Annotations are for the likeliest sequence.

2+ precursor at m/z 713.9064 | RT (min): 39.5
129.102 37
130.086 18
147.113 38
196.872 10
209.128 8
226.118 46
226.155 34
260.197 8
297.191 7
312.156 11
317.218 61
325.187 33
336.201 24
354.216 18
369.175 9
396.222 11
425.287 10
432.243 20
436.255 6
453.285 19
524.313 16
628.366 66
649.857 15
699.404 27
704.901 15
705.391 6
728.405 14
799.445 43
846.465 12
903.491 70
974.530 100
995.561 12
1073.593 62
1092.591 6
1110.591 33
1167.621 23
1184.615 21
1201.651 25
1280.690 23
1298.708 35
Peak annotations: y1 +K (147.113); y2 +L (260.197); y3 +G (317.218); y4 +D (432.243); y6 +PV (628.366); y7 +A (699.404); y8 +F (846.465); y9 +G (903.491); y10 +A (974.530); y11 +V (1073.593); y12 +Q (1201.651); y13 +P (1298.708); y13++ (649.857); b2 +KP (226.155); b3 +Q (354.216); b4 +V (453.285); b5 +A (524.313); b7 +GF (728.405); b8 +A (799.445); b10 +PV (995.561); b11 +D (1110.591); b12 +G (1167.621); b13 +L (1280.690); y1-H2O (129.102); y1-NH3 (130.086); y12-NH3 (1184.615); b2-NH3 (209.128); b3-H2O (336.201); b4-NH3 (436.255); b11-H2O (1092.591); a4 (425.287); parent-H2O++ (704.901); parent-NH3++ (705.391); int. PQ (226.118); int. PVD (312.156); int. PQV (325.187); int. PVDG (369.175); int. PQVA (396.222)
Best match: KPQVAGFAPVDGLK - very high
Modifications: none
Elemental formula: C66H107N17O18
Calculated mass: 1425.7980 Da
Precursor mass error: +0.2 ppm
Intensity explained: 98%
Backbone bonds with an ion: 12 of 13
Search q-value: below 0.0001
Protein match: FAD/NAD(P)-binding domain-containing protein (SMACR_05687, A0A8S8ZW16)
Protein's organism: Sordaria macrospora

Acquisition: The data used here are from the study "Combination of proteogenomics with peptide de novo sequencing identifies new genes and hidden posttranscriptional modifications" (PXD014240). Material from Sordaria macrospora was analysed. Experimental condition: strain: R19027 (wild type); genotype: wild type; genome: PRJNA391581; material: mycelium; time: 7 days; medium: BMM liquid medium; method: trypsin digestion, pH 8. Proteins were digested with trypsin.